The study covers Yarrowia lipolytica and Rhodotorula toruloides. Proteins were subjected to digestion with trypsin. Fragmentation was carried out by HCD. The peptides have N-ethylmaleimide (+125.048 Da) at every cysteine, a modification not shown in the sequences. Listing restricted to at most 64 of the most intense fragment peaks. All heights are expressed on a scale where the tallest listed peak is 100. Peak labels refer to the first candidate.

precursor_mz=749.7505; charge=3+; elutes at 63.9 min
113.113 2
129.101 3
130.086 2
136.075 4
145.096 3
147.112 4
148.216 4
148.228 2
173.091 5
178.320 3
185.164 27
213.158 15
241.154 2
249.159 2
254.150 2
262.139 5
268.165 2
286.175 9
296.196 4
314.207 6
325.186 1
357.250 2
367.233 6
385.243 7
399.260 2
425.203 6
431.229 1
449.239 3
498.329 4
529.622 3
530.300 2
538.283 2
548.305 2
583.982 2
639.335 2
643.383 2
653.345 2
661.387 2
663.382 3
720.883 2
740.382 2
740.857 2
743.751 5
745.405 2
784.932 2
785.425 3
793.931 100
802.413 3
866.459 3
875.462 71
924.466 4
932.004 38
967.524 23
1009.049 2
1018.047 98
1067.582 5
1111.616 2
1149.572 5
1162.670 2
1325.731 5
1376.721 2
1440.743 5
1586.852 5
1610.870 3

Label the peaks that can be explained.
147.112 y1+, 262.139 y2+, 425.203 y3+, 538.283 y4+, 639.335 y5+, 740.382 y6+, 924.466 y8+, 1149.572 y10+, 653.345 y11++, 1376.721 y12+, 745.405 y13++, 1586.852 y14+, 793.931 y14++, 875.462 y15++, 932.004 y16++, 967.524 y17++, 1018.047 y18++, 1067.582 y19++, 213.158 b2+, 314.207 b3+, 385.243 b4+, 498.329 b5+, 661.387 b6+, 129.101 y1-H2O+, 130.086 y1-NH3+, 784.932 y14-H2O++, 785.425 y14-NH3++, 866.459 y15-H2O++, 1009.049 y18-H2O++, 296.196 b3-H2O+, 367.233 b4-H2O+, 643.383 b6-H2O+, 185.164 a2+, 357.250 a4+, 743.751 prec-H2O+++, 145.096 internal TA-CO, 173.091 internal TA, 268.165 internal TAL-H2O, 286.175 internal TAL, 449.239 internal TALY, 136.075 Imm-Y

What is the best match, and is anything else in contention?
IVTALYPIARPQPSTTLYDK
Confidence in the match: secure, 99%

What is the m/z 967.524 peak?
Assignment for m/z 967.524: y17++, i.e. the last 17 residues (ALYPIARPQPSTTLYDK), charge 2+.

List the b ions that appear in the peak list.
b2, b3, b4, b5 and b6.

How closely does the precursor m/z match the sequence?
The deviation from the calculated m/z of 749.7510 is -0.6 ppm.

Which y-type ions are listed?
y1, y2, y3, y4, y5, y6, y8, y10, y11, y12, y13, y14, y15, y16, y17, y18 and y19.